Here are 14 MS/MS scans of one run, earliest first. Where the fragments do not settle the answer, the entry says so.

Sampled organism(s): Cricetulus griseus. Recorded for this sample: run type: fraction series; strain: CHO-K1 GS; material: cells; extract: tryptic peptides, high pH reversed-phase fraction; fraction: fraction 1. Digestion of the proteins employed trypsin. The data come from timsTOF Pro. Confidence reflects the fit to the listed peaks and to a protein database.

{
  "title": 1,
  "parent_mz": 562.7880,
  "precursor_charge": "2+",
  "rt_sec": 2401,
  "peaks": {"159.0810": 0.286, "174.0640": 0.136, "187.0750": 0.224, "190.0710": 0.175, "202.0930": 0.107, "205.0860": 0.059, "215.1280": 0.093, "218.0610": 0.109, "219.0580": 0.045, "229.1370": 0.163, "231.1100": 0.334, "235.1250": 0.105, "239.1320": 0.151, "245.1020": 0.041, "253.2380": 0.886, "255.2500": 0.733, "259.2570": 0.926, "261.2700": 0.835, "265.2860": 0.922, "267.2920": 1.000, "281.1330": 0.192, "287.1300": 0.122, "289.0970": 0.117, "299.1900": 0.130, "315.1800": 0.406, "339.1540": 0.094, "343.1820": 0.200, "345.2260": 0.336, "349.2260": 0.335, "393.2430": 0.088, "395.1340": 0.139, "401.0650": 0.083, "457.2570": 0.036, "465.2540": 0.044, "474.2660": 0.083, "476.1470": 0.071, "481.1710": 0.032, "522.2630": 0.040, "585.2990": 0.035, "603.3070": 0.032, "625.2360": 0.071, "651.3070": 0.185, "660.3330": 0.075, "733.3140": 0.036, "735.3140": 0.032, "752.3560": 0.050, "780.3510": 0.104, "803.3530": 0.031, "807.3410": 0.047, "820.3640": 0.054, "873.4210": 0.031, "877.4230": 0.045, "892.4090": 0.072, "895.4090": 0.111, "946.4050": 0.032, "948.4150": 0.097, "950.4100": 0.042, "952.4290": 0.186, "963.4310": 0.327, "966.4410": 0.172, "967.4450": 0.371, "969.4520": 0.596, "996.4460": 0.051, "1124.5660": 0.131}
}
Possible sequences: {"[TMTpro]-C[Carbamidomethyl]GEELGR": 0.90}
Observed mass: 1123.561 Da
Assigned peaks:
- 345.2260: y3
- 465.2540: b1
- 474.2660: y4
- 522.2630: b2
- 585.2990: y5-H2O
- 603.3070: y5
- 651.3070: b3
- 660.3330: y6
- 752.3560: a4
- 780.3510: b4
- 1124.5660: precursor

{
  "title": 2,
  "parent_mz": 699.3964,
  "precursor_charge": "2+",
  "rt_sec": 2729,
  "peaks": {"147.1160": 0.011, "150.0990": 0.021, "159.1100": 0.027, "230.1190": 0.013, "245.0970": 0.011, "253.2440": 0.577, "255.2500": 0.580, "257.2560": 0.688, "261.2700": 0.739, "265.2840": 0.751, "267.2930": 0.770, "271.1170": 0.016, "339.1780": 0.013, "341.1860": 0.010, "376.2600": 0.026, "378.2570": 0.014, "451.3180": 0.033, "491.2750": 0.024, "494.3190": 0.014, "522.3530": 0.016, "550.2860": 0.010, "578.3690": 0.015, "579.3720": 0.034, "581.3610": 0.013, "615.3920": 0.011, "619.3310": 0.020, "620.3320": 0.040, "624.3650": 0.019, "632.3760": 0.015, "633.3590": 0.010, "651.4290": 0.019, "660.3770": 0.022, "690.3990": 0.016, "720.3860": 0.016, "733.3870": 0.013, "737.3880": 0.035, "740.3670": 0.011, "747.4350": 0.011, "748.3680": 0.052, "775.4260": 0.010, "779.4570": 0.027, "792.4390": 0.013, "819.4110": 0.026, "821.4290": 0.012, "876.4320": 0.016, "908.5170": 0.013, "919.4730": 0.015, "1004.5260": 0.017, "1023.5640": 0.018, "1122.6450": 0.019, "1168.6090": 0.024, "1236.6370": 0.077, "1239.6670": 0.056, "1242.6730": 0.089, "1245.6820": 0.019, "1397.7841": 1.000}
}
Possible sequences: {"[TMTpro]-ADQEAGAK[TMTpro]": 0.90}
Observed mass: 1396.778 Da
Assigned peaks:
- 451.3180: y1
- 491.2750: b2
- 522.3530: y2
- 579.3720: y3
- 619.3310: b3
- 690.3990: precursor-H2O++
- 748.3680: b4
- 779.4570: y5
- 819.4110: b5
- 876.4320: b6
- 1004.5260: y7-H2O
- 1397.7841: precursor

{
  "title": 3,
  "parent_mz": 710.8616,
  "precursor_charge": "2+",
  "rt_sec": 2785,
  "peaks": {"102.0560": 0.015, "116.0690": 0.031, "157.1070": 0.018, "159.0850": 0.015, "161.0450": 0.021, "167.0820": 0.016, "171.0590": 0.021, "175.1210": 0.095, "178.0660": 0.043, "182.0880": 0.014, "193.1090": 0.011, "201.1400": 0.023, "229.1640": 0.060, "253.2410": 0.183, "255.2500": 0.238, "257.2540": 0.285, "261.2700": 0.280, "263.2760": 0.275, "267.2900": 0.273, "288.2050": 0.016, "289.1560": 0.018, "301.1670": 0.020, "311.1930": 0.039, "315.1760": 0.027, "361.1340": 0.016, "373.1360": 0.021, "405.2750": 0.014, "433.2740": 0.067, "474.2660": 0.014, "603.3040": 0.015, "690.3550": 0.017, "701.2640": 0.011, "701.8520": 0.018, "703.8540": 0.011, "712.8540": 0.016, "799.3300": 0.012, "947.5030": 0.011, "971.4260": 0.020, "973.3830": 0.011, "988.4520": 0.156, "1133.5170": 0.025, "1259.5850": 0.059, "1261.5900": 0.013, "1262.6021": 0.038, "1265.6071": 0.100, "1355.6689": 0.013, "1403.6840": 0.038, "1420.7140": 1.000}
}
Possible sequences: {"[TMTpro]-QPC[Carbamidomethyl]QEGELR": 0.90}
Observed mass: 1419.709 Da
Assigned peaks:
- 102.0560: immonium E
- 157.1070: y1-H2O
- 175.1210: y1
- 288.2050: y2
- 405.2750: a1
- 433.2740: b1
- 474.2660: y4
- 603.3040: y5
- 690.3550: b3
- 701.8520: precursor-H2O++
- 971.4260: y8-NH3
- 988.4520: y8
- 1133.5170: b7
- 1420.7140: precursor

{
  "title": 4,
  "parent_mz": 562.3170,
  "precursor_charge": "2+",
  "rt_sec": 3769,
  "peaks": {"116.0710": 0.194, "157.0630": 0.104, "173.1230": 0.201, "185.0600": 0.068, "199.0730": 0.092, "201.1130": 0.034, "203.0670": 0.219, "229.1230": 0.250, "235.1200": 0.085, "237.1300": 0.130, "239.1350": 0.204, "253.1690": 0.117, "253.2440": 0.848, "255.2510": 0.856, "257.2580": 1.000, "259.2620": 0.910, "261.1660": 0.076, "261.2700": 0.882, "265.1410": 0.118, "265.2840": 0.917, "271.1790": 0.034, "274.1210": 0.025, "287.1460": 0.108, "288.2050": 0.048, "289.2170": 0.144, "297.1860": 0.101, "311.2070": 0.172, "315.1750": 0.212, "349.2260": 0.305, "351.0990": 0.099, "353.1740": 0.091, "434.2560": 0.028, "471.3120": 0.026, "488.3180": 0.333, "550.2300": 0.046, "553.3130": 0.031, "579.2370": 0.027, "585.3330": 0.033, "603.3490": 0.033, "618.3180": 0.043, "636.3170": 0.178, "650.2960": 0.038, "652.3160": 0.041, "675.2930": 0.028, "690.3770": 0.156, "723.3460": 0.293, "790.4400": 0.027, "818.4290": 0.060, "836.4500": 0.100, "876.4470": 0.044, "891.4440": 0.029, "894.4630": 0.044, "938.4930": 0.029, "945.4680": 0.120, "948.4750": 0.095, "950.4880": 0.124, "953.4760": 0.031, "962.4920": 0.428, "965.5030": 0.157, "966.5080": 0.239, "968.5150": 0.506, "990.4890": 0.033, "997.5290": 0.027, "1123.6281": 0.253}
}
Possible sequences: {"[TMTpro]-ESDSILR": 0.90}
Observed mass: 1122.619 Da
Assigned peaks:
- 271.1790: y2-NH3
- 288.2050: y2
- 434.2560: b1
- 488.3180: y4
- 553.3130: precursor-H2O++
- 585.3330: y5-H2O
- 603.3490: y5
- 636.3170: b3
- 690.3770: y6
- 723.3460: b4
- 1123.6281: precursor

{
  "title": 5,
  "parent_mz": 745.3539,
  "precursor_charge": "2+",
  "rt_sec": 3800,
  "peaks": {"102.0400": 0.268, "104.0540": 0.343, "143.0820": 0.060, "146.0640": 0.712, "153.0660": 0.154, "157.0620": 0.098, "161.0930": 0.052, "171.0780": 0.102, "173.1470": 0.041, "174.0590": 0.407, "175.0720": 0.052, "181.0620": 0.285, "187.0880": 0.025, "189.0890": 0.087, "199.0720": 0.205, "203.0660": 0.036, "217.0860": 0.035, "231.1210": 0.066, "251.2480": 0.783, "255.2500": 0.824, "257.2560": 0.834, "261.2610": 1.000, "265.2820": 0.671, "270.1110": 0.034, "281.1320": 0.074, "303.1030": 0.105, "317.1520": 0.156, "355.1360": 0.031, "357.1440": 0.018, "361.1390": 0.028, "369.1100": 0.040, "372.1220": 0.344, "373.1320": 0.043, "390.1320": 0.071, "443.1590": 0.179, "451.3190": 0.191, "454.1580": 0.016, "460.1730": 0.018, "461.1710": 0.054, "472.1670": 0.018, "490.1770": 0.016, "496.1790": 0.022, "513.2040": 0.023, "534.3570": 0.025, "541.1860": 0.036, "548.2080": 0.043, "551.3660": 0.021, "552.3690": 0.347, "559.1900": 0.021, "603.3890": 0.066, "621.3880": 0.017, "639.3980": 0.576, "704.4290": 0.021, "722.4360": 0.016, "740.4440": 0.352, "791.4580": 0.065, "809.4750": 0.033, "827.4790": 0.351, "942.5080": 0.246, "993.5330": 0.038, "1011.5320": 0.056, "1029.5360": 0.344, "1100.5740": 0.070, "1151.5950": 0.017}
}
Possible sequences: {"[Acetyl]-MESASDSTSTK[TMTpro]": 0.99}
Observed mass: 1488.693 Da
Assigned peaks:
- 104.0540: immonium M
- 146.0640: a1
- 161.0930: internal-ST-CO
- 171.0780: internal-ST-H2O
- 174.0590: b1
- 175.0720: internal-SD-CO
- 189.0890: internal-ST
- 203.0660: internal-SD
- 303.1030: b2
- 372.1220: b3-H2O
- 390.1320: b3
- 443.1590: b4-H2O
- 451.3190: y1
- 461.1710: b4
- 534.3570: y2-H2O
- 548.2080: b5
- 552.3690: y2
- 621.3880: y3-H2O
- 639.3980: y3
- 722.4360: y4-H2O
- 740.4440: y4
- 809.4750: y5-H2O
- 827.4790: y5
- 942.5080: y6
- 1011.5320: y7-H2O
- 1029.5360: y7
- 1100.5740: y8

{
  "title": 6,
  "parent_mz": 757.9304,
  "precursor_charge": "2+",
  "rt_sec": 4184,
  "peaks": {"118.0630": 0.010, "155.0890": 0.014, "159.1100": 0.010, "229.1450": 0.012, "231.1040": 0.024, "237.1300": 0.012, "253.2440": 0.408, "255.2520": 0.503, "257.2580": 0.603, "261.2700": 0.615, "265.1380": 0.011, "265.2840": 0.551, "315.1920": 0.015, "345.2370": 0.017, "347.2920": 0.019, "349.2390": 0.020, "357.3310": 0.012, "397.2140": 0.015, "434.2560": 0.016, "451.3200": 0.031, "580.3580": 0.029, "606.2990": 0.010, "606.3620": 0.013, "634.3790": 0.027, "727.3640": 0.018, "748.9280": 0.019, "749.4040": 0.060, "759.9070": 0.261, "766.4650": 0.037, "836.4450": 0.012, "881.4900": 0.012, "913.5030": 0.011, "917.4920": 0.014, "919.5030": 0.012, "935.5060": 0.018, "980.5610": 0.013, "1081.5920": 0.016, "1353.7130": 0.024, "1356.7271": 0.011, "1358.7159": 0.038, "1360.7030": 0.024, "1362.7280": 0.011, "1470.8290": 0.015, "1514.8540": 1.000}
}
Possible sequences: {"[TMTpro]-ETVDSVEK[TMTpro]": 0.90}
Observed mass: 1513.846 Da
Assigned peaks:
- 434.2560: b1
- 451.3200: y1
- 580.3580: y2
- 634.3790: b3
- 748.9280: precursor-H2O++
- 749.4040: b4
- 766.4650: y4
- 836.4450: b5
- 881.4900: y5
- 917.4920: b6-H2O
- 935.5060: b6
- 980.5610: y6
- 1081.5920: y7
- 1514.8540: precursor

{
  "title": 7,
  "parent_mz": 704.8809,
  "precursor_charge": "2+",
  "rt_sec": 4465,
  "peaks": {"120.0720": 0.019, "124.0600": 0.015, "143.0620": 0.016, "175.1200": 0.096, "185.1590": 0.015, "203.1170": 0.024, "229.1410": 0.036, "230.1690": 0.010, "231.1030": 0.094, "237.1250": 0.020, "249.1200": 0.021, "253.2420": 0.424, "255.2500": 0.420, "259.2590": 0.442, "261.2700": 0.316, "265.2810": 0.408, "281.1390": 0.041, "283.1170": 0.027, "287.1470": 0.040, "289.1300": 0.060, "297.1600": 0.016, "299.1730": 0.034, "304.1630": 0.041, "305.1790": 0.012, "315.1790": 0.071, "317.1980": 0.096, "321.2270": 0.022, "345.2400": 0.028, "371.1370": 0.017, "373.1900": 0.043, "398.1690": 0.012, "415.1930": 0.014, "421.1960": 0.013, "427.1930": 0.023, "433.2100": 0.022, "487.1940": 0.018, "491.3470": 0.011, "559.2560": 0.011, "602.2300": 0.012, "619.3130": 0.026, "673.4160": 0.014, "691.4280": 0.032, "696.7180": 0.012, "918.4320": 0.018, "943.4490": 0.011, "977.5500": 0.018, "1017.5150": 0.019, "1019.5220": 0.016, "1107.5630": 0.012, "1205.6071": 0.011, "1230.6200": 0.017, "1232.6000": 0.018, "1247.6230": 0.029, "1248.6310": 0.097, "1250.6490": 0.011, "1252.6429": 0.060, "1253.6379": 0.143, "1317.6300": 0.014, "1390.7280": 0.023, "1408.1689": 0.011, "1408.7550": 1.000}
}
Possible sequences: {"[TMTpro]-SVSLVGEEER": 0.80, "[TMTpro]-SRGDRTQER": 0.05}
More than one sequence is compatible with the scan.
Observed mass: 1407.747 Da
Assigned peaks (top candidate):
- 175.1200: y1
- 304.1630: y2
- 415.1930: y3-H2O
- 433.2100: y3
- 602.2300: y5-NH3
- 673.4160: b4-H2O
- 691.4280: b4
- 1017.5150: y9

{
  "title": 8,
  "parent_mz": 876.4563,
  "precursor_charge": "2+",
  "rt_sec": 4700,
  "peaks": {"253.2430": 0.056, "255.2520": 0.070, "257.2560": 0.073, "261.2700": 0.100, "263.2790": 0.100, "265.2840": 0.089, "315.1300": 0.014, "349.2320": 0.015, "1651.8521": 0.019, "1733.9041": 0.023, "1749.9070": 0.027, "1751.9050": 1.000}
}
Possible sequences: {"[TMTpro]-LATVAQGEEESASR": 0.60}
Observed mass: 1750.898 Da
Assigned peaks:
- 1751.9050: precursor

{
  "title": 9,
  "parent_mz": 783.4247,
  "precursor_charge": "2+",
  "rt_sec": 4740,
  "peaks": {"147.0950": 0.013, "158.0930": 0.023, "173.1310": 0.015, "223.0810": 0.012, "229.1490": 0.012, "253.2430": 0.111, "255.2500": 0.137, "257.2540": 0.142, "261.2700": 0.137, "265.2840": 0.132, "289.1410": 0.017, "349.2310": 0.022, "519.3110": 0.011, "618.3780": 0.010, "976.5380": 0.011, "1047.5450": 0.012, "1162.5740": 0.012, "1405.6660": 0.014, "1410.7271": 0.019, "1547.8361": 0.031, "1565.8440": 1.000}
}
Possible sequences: {"[TMTpro]-VDVTEQTGLSGR": 0.90}
Observed mass: 1564.835 Da
Assigned peaks:
- 158.0930: y1-NH3
- 519.3110: b2
- 618.3780: b3
- 976.5380: b6
- 1047.5450: y10
- 1162.5740: y11
- 1565.8440: precursor

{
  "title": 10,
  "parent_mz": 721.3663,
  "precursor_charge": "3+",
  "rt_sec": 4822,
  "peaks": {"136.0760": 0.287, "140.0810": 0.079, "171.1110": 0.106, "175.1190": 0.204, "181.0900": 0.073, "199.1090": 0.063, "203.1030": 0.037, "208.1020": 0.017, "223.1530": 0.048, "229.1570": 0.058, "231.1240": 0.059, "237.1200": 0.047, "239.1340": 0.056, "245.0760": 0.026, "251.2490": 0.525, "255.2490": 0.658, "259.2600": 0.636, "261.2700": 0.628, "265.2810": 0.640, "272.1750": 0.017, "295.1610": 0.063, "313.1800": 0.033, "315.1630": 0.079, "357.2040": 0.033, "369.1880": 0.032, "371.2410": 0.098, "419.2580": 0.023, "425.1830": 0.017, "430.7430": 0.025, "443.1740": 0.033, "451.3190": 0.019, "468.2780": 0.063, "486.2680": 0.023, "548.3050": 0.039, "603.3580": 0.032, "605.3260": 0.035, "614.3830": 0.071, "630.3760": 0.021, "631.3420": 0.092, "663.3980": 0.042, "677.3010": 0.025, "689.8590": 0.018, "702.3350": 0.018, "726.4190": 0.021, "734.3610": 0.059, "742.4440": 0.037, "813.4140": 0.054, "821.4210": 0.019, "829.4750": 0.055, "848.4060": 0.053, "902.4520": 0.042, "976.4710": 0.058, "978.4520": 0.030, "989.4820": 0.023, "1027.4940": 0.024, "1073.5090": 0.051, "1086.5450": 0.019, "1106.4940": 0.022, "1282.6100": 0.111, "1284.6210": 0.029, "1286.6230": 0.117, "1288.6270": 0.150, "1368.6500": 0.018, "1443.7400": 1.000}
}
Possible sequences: {"[TMTpro]-NEGENEENLSQYK[TMTpro]": 0.90}
Observed mass: 2161.077 Da
Assigned peaks:
- 136.0760: immonium Y
- 419.2580: b1
- 451.3190: y1
- 548.3050: b2
- 605.3260: b3
- 614.3830: y2
- 734.3610: b4
- 742.4440: y3
- 829.4750: y4
- 848.4060: b5
- 1106.4940: b7

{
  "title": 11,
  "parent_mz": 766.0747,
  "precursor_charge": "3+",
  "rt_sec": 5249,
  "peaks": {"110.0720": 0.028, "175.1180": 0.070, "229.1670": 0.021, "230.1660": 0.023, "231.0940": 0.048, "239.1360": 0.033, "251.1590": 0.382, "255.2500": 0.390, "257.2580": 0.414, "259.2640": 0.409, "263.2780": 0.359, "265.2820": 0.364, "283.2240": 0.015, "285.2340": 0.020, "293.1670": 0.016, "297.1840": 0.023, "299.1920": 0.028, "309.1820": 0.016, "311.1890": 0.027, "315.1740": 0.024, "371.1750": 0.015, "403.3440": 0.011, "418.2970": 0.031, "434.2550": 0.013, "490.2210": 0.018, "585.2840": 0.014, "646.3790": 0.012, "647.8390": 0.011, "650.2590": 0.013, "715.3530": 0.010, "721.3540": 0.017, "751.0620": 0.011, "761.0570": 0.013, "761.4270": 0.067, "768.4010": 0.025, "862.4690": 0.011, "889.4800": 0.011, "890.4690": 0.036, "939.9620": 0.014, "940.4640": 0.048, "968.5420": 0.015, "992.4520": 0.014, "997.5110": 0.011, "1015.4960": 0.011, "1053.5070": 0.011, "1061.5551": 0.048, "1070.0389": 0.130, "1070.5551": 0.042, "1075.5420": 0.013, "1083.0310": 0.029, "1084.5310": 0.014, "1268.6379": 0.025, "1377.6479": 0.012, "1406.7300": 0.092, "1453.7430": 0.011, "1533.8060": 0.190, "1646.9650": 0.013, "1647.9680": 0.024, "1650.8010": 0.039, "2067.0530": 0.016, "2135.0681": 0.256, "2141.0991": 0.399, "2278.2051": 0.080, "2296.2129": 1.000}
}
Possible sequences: {"[TMTpro]-IVEDEPNK[TMTpro]IC[Carbamidomethyl]EADR": 0.90}
Observed mass: 2295.202 Da
Assigned peaks:
- 175.1180: y1
- 418.2970: b1
- 490.2210: y4
- 650.2590: y5
- 761.4270: b4
- 768.4010: y10++
- 890.4690: b5
- 939.9620: y13++
- 1061.5551: b13++
- 1084.5310: b7-NH3
- 1406.7300: y9
- 1646.9650: b9
- 1647.9680: b9 M+1
- 1650.8010: y11
- 2296.2129: precursor

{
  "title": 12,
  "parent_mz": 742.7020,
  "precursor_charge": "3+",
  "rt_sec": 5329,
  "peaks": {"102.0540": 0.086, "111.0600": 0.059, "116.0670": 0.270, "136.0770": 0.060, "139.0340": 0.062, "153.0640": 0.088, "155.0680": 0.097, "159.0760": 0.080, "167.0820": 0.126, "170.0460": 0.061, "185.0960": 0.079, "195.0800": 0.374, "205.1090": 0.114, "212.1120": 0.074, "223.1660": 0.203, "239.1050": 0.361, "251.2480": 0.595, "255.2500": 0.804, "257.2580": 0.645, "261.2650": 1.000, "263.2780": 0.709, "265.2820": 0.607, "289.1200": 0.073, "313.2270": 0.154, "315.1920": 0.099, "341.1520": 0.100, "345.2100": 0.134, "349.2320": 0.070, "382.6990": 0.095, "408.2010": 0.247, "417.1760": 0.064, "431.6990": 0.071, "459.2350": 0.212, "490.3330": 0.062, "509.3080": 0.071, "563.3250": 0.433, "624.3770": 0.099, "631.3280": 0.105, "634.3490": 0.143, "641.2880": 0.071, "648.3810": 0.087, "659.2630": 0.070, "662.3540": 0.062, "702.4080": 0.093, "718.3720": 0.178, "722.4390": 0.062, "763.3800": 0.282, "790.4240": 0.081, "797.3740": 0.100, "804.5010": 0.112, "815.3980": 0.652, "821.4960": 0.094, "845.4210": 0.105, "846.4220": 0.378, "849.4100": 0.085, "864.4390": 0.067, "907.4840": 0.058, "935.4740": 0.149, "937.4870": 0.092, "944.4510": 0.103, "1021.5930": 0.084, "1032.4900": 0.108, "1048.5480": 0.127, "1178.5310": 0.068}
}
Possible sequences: {"[TMTpro]-NSGAETALFSEPSAQEQR": 0.90}
Observed mass: 2225.084 Da
Assigned peaks:
- 102.0540: immonium E
- 408.2010: y7++
- 631.3280: y5
- 634.3490: b4
- 763.3800: b5
- 815.3980: y7
- 846.4220: b6-H2O
- 864.4390: b6
- 907.4840: a7
- 935.4740: b7
- 944.4510: y8
- 1048.5480: b8
- 1178.5310: y10

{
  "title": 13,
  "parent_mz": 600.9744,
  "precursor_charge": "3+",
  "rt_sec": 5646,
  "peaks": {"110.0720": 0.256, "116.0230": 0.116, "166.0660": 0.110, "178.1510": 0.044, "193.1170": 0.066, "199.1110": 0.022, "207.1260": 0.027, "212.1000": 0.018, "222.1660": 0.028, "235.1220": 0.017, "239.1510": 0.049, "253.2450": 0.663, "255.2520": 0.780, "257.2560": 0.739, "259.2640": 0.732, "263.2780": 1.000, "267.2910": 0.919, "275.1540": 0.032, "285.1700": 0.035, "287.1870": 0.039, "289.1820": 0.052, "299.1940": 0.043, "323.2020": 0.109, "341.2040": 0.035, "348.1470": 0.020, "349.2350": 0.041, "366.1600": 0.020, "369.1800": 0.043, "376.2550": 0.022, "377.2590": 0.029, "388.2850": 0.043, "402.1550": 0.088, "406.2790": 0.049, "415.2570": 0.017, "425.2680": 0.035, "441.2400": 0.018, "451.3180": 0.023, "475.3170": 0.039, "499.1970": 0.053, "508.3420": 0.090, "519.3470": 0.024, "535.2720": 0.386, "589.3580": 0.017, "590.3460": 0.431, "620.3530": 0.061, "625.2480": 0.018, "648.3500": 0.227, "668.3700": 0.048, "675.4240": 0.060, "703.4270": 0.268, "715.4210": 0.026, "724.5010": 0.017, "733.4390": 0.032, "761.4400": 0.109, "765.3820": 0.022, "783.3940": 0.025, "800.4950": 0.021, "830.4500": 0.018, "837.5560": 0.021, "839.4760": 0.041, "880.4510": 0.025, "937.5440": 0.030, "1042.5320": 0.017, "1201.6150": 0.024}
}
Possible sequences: {"[TMTpro]-DDILC[Carbamidomethyl]PDC[Carbamidomethyl]GK[TMTpro]": 0.90}
Observed mass: 1799.901 Da
Assigned peaks:
- 451.3180: y1
- 508.3420: y2
- 535.2720: b2
- 620.3530: a3
- 648.3500: b3
- 668.3700: y3
- 733.4390: a4
- 761.4400: b4
- 765.3820: y4-H2O
- 783.3940: y4
- 880.4510: y5

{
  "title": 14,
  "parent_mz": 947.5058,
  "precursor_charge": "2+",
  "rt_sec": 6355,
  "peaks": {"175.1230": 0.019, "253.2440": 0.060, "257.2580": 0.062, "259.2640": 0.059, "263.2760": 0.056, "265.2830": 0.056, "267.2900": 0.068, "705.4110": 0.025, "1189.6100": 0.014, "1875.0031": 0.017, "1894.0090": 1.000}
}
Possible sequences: {"[TMTpro]-LTADPDSEIATTSLR": 0.60}
Observed mass: 1892.997 Da
Assigned peaks:
- 705.4110: b4
- 1189.6100: y11
- 1894.0090: precursor